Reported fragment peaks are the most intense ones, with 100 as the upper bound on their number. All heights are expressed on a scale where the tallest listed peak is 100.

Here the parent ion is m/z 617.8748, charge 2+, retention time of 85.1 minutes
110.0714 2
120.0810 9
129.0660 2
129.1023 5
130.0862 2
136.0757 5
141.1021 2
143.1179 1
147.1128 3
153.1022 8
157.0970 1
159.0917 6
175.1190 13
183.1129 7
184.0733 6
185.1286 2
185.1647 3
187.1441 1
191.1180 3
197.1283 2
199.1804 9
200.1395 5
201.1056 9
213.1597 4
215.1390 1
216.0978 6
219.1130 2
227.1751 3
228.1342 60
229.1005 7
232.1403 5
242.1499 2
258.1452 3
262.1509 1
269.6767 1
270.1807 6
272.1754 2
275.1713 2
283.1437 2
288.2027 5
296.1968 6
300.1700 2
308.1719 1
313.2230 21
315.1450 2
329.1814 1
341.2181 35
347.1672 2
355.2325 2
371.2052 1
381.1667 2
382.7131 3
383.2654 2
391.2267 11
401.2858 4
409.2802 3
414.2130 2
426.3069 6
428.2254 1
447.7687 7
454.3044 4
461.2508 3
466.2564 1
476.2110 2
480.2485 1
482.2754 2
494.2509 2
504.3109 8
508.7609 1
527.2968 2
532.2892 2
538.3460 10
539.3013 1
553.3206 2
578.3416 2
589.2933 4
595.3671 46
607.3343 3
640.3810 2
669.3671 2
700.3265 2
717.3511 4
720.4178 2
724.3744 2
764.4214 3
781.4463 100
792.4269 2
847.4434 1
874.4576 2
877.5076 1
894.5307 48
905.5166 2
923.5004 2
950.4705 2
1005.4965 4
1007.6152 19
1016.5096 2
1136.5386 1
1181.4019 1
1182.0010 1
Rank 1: AGVLIWGHLLR, 0.99
Modified residues: none
Calculated mass: 1233.7346 Da
Error: +0.4 ppm
Cleavages seen: 9 of 10
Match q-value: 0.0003
Residues whose order the peaks leave open: A1-G2
Ion assignments:
y(6): 781.4463
b(3): 228.1342
y(7): 894.5307
y(5): 595.3671
b(4): 341.2181
a(4): 313.2230
y(8): 1007.6152
y(1): 175.1190
y(6)^2: 391.2267
y(4): 538.3460
int LI-CO: 199.1804
y(8)^2: 504.3109
y(7)^2: 447.7687
W immonium: 159.0917
int GVL: 270.1807
a(5): 426.3069
a(3): 200.1395
y(2): 288.2027
int GV-CO: 129.1023
y(3): 401.2858
b(5): 454.3044
int VL: 213.1597
int LI: 227.1751
y(6)-NH3: 764.4214
y(6)-NH3^2: 382.7131
int VL-CO: 185.1647
int IW: 300.1700
int IW-CO: 272.1754
int IWGH: 494.2509
y(5)-NH3: 578.3416
int WGH: 381.1667
b(2): 129.0660
H immonium: 110.0714
int GVLI: 383.2654
b(6): 640.3810
int GV: 157.0970
y(7)-NH3: 877.5076
int GHL: 308.1719

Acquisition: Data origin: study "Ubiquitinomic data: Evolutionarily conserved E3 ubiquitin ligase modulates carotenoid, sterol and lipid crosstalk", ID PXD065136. Biological source: Phaffia rhodozyma. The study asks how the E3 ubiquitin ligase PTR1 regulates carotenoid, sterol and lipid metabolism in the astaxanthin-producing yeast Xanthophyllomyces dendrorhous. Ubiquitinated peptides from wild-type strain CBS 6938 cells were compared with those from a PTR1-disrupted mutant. The sample: strain: CBS 6938; material: cells; time: 12 h culture; extract: K-ε-GG ubiquitin remnant peptide enrichment. Digestion of the proteins employed trypsin. Acquisition: HCD on Q Exactive HF-X.